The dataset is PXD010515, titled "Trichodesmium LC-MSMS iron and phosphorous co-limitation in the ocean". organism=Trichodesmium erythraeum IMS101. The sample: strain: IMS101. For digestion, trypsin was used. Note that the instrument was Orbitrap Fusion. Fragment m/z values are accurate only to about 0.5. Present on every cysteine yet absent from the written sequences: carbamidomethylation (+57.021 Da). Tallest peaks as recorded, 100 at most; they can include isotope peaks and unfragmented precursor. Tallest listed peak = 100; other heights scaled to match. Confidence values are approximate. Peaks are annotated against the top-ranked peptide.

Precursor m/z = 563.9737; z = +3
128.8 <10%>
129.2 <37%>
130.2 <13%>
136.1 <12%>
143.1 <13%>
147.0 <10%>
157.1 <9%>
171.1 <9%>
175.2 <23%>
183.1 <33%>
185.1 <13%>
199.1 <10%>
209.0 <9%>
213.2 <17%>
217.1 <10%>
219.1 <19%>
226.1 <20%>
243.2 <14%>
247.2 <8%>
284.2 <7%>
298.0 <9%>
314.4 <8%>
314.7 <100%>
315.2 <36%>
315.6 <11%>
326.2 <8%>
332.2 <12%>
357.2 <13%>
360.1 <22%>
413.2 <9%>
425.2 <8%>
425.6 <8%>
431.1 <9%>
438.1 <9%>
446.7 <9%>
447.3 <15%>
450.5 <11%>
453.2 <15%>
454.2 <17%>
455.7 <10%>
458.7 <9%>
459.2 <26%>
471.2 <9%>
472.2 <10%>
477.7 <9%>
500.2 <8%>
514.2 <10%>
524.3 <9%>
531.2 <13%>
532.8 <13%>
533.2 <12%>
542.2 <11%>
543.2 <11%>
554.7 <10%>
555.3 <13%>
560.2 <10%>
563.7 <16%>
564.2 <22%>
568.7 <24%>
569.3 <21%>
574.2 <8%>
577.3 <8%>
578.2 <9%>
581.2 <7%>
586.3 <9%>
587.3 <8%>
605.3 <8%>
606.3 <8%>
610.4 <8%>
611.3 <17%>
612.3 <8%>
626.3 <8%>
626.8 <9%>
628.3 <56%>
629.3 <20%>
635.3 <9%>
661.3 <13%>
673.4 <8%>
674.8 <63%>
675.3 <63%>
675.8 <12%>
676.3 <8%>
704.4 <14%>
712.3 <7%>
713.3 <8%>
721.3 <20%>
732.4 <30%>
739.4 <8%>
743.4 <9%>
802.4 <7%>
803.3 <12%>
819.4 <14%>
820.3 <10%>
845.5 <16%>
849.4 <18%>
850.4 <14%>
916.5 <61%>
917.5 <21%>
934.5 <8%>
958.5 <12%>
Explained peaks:
| m/z | ion |
|---|---|
| 175.2 | y1 +R |
| 531.2 | y4 +SIR |
| 628.3 | y5 +P |
| 314.7 | y5 2+ |
| 743.4 | y6 +D |
| 568.7 | y9 2+ +FVF |
| 626.3 | y10 2+ +D |
| 674.8 | y11 2+ +P |
| 739.4 | y12 2+ +K |
| 629.3 | y5 13C |
Candidate: VNKPDFVFDPSIRR (prob. 99%)
Modifications: none; Precursor error: -0.3 ppm; Share of listed intensity explained: 21%; Bond coverage: 8 of 13; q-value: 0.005; Source protein: 3-dehydroquinate synthase (Tery_2977, Q110D9); Position in protein: 15-28